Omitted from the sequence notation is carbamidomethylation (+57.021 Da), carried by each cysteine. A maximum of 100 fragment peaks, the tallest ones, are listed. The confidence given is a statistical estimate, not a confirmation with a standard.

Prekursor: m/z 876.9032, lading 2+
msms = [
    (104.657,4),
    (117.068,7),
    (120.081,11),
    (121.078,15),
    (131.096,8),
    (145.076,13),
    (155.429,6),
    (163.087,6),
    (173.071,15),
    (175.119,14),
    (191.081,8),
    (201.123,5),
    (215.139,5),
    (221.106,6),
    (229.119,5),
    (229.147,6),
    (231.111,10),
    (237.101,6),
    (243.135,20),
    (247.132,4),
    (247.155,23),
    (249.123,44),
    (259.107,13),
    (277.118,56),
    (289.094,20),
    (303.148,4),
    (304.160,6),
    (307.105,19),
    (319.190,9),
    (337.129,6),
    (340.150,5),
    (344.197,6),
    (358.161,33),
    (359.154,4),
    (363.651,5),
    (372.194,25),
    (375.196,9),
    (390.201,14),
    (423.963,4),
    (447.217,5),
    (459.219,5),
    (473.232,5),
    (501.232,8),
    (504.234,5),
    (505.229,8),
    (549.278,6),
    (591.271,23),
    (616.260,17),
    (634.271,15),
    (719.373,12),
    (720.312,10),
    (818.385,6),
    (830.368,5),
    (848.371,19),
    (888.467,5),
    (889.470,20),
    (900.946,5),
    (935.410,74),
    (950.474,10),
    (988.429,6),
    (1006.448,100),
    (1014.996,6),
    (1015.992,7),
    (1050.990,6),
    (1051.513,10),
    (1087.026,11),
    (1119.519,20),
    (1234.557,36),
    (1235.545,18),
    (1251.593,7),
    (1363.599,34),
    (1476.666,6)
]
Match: EFLEDIASQESEAER (confident, 99%)
Chemical formula: C73H113N19O31 | Calculated monoisotopic mass: 1751.7850 Da | Error: +3.9 ppm | Intensity explained: 65% | Backbone bonds with an ion: 13 of 14 | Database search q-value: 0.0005 | Protein: Uncharacterized protein (LOC112285932, A0A2K1K6D3) | Location: 515-529 | Taxon: Physcomitrium patens
Annotated peaks: y1 = 175.119; y2 = 304.160; y3 = 375.196; y4 = 504.234; y5 = 591.271; y6 = 720.312; y7 = 848.371; y8 = 935.410; y9 = 1006.448; y10 = 1119.519; y11 = 1234.557; y12 = 1363.599; y13 = 1476.666; b2 = 277.118; b3 = 390.201; b5 = 634.271; b7 = 818.385; y7-18 = 830.368; y9-18 = 988.429; b2-18 = 259.107; b3-18 = 372.194; b4-18 = 501.232; b5-18 = 616.260; a2 = 249.123; internal DI-28 = 201.123; internal LE-28 = 215.139; internal DI = 229.119; internal LE = 243.135; internal LED-18 = 340.150; internal LED = 358.161; internal FLED = 505.229; Imm-F = 120.081

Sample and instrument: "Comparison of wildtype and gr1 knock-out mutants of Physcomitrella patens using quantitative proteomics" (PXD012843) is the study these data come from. The sample was prepared from Physcomitrium patens. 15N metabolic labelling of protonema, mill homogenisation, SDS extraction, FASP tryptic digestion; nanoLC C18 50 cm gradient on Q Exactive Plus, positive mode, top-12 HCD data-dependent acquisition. Sample details: material: protonema; treatment: high light; time: 1 h; mixed genotypes: wild type background (plastid roGFP2 sensor line) and gr1 knockout. Proteins were proteolysed with trypsin. The spectra were recorded with HCD fragmentation.